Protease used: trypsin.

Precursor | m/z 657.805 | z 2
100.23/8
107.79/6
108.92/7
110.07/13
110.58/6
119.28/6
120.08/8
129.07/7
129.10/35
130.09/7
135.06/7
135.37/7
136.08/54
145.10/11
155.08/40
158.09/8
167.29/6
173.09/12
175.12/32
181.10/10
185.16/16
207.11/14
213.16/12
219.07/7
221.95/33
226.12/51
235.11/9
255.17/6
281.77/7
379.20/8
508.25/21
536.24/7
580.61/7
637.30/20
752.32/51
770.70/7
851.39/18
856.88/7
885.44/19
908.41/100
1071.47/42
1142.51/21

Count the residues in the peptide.
Its length is 12 residues.

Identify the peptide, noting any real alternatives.
ATAYGVDETTMR
Conf.: 99%
Could also be: none

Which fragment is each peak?
m/z 136.08: imm. Y
m/z 145.10: a2
m/z 155.08: b2-H2O
m/z 158.09: y1-NH3
m/z 173.09: b2
m/z 175.12: y1
m/z 207.11: int(AY-CO)
m/z 226.12: b3-H2O
m/z 235.11: int(AY)
m/z 508.25: y4
m/z 536.24: y9²⁺
m/z 637.30: y5
m/z 752.32: y6
m/z 851.39: y7
m/z 1071.47: y9
m/z 1142.51: y10

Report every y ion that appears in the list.
y1, y4, y5, y6, y7, y9 and y10.

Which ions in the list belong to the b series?
b2.

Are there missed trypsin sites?
None present.

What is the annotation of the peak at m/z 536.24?
The ion y9²⁺ gives the peak at m/z 536.24; it corresponds to the last 9 residues (YGVDETTMR), charge 2+.